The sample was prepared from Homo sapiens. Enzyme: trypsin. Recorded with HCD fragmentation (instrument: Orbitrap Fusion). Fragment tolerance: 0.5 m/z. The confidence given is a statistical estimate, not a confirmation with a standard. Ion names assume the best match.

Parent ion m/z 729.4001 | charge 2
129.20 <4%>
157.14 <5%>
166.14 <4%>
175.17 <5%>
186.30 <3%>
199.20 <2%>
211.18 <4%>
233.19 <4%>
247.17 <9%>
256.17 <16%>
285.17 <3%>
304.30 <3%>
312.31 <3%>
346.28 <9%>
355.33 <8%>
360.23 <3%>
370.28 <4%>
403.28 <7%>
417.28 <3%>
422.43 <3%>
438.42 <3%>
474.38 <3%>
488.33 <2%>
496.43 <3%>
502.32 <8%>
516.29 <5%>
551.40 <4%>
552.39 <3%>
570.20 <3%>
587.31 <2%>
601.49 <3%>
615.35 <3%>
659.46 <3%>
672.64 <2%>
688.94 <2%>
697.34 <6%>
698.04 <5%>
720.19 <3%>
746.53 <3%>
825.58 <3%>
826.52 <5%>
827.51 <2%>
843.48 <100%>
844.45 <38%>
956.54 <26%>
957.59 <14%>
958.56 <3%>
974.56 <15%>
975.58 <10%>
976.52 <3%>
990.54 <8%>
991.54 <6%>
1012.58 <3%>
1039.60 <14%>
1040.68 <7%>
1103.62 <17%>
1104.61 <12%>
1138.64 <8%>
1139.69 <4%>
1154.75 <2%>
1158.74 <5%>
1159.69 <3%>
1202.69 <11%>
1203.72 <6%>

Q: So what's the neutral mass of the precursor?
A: 1456.786 Da [(m/z − 1.00728) × 2].

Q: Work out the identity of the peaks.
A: 175.17 y1; 312.31 y2; 496.43 y4; 659.46 y5; 746.53 y6; 843.48 y7; 956.54 y8; 1103.62 y9; 1202.69 y10; 256.17 b3; 355.33 b4; 502.32 b5; 615.35 b6; 825.58 y7-H2O; 826.52 y7-NH3; 129.20 a2; 474.38 a5; 827.51 y7-NH3 isotope; 844.45 y7 isotope; 957.59 y8 isotope; 1104.61 y9 isotope; 1203.72 y10 isotope

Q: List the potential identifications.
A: GVVVM[Oxidation]IPSYALHR
Reliability: secure, 99%